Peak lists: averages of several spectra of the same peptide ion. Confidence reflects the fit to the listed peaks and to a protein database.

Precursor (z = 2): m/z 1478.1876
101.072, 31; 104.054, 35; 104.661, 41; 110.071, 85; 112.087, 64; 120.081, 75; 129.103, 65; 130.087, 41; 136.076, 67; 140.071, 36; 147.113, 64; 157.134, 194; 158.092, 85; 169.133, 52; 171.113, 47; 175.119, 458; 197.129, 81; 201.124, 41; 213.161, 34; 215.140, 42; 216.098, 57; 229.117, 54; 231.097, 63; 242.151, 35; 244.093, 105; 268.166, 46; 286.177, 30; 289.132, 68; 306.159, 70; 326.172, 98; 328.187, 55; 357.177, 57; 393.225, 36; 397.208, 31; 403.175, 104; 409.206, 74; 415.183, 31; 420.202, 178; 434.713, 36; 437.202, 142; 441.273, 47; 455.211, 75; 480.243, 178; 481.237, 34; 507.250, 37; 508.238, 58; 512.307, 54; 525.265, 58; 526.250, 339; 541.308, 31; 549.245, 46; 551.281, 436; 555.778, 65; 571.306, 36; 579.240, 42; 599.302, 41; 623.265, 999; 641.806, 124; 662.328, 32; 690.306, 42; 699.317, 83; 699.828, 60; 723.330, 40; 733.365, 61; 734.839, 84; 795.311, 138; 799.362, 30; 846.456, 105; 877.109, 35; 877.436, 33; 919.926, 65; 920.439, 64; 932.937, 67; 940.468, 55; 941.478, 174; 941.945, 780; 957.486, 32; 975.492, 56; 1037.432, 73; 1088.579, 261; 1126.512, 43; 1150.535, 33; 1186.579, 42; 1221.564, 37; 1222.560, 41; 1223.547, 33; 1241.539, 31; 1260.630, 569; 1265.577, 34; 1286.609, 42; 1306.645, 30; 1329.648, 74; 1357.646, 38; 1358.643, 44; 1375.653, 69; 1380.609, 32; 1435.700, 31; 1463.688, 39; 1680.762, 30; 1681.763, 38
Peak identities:
104.054: M immonium
112.087: R-17 immonium
158.092: y(1)-17
175.119: y(1)
268.166: int(ALT-18)
286.177: int(ALT)
289.132: y(2)-17
306.159: y(2)
357.177: int(IEN)
403.175: y(3)-17
415.183: int(GDIE)
420.202: y(3)
549.245: y(4)
662.328: y(5)
733.365: y(6)
846.456: y(7)
957.486: y(8)-18
975.492: y(8)
1088.579: y(9)
1186.579: y(10)-17
1260.630: y(11)
1357.646: y(12)-17
1358.643: y(12)-17 isotope
Likeliest peptide: TGAGMM(+15.99)DC(+57.02)KKALTEANGDIELAIENMR, probability 0.60; TGAGM(+15.99)MDC(+57.02)KKALTEANGDIELAIENMR, probability 0.30
Positional isomers that this scan does not fully resolve.
Taxon: Escherichia coli

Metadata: The sample is from Escherichia coli. Ion dissociation was performed by HCD.